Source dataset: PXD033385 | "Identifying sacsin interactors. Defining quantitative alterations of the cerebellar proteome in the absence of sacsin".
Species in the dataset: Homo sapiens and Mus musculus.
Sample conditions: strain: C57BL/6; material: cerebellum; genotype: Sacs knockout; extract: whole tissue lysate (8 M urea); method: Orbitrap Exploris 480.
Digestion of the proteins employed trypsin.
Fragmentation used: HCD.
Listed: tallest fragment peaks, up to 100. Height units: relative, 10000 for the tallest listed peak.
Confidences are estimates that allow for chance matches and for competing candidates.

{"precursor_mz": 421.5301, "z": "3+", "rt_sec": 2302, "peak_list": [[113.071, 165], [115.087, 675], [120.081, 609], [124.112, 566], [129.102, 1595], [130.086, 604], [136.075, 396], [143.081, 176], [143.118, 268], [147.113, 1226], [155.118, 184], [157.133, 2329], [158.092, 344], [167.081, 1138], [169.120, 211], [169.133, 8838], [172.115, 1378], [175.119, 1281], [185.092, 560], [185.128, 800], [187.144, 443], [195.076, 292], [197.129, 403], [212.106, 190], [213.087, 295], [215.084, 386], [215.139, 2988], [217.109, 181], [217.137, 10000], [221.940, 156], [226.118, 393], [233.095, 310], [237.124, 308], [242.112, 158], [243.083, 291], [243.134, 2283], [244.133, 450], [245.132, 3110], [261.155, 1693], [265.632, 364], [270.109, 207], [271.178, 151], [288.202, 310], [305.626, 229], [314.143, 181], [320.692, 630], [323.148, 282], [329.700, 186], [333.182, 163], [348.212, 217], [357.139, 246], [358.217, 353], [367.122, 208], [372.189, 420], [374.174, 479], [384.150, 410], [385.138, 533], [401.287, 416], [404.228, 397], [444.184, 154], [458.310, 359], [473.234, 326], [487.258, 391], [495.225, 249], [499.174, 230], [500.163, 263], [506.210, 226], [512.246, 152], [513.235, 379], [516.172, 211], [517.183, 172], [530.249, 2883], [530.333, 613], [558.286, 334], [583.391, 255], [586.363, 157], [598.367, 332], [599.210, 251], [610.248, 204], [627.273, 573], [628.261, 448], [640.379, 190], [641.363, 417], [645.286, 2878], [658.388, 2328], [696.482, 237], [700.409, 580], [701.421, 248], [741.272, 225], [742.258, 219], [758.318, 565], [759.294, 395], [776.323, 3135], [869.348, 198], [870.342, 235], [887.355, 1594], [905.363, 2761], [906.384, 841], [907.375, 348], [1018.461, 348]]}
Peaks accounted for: 147.113 = y1 +K, 261.155 = y2 +N, 473.234 = y4 +T(-18.01)E, 237.124 = y4++, 530.249 = y5 +G, 265.632 = y5++, 645.286 = y6 +D, 323.148 = y6++, 776.323 = y7 +M, 905.363 = y8 +E, 1018.461 = y9 +I, 245.132 = b2 +LM, 358.217 = b3 +I, 487.258 = b4 +E, 129.102 = y1-H2O, 130.086 = y1-NH3, 244.133 = y2-NH3, 372.189 = y3-H2O, 512.246 = y5-H2O, 513.235 = y5-NH3, 627.273 = y6-H2O, 628.261 = y6-NH3, 314.143 = y6-H2O++, 758.318 = y7-H2O, 759.294 = y7-NH3, 887.355 = y8-H2O, 444.184 = y8-H2O++, 217.137 = a2, 185.092 = int. T(-18.01)E-CO, 195.076 = int. T(-18.01)E-H2O, 213.087 = int. T(-18.01)E, 215.139 = int. IE-CO, 243.134 = int. IE, 270.109 = int. GT(-18.01)E, 374.174 = int. MIE, 384.150 = int. GT(-18.01)EN, 385.138 = int. DGT(-18.01)E
Putative peptide: LMIEMDGT(-18.01)ENK
Assignment confidence: 0.45
Other candidates: LMIEMDGTE(-18.01)NK (0.45)
These differ only in where the modification sits.